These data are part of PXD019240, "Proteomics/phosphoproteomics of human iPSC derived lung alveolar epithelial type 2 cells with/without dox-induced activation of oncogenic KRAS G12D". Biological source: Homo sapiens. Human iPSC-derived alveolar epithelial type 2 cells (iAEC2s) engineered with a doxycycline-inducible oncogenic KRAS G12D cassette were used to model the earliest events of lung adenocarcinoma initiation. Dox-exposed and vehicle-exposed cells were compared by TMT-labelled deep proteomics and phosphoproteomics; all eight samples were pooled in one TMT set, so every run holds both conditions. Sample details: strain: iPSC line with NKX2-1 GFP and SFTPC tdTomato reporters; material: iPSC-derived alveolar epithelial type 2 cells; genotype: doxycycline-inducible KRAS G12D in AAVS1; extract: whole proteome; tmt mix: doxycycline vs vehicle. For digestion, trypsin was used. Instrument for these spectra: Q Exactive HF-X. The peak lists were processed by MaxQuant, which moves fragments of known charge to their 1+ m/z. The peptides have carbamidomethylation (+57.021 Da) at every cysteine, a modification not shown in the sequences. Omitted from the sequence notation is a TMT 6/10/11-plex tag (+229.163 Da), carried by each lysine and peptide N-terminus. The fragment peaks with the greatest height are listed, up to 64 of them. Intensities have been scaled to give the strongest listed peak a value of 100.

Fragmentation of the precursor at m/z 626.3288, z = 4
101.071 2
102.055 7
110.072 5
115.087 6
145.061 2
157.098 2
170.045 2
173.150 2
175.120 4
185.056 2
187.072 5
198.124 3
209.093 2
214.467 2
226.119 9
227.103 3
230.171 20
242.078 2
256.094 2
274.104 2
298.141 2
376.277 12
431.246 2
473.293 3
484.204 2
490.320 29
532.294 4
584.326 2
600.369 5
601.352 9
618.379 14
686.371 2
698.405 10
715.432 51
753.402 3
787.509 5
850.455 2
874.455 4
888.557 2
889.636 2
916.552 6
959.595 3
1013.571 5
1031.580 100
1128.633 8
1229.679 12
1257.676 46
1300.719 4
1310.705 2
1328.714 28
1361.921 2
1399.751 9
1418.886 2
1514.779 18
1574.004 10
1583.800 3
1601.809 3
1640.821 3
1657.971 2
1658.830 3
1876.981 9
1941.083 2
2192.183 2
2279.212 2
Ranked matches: {"KAEEDPEAADSGEPQNK": "99%"}
Modifications: only the fixed ones
Theoretical neutral mass: 2501.2854 Da
Mass error: +0.3 ppm
From protein: Telomeric repeat-binding factor 2-interacting protein 1 (TERF2IP, Q9NYB0)
Protein's organism: Homo sapiens
Measured neutral mass: 2501.286 Da
Assigned peaks: 1031.580 [b5] | 715.432 [y4] | 1257.676 [b7] | 490.320 [y2] | 1328.714 [b8] | 230.171 [intact tag] | 1514.779 [b10] | 618.379 [y3] | 376.277 [y1] | 1229.679 [a7] | 698.405 [y4-NH3] | 226.119 [internal PQ] | 601.352 [y3-NH3] | 1399.751 [b9] | 1128.633 [b6] | 102.055 [E immonium] | 916.552 [b4] | 787.509 [b3] | 600.369 [y3-H2O] | 1013.571 [b5-H2O] | 187.072 [internal AD] | 1300.719 [a8] | 198.124 [internal PQ-CO] | 1601.809 [b11] | 473.293 [y2-NH3] | 1658.830 [b12] | 227.103 [internal PE] | 1640.821 [b12-H2O] | 1583.800 [b11-H2O] | 101.071 [Q immonium] | 1310.705 [b8-H2O] | 298.141 [internal PEA] | 274.104 [internal ADS] | 209.093 [internal PE-H2O] | 256.094 [internal ADS-H2O] | 145.061 [internal SG] | 484.204 [internal PEAAD] | 888.557 [a4]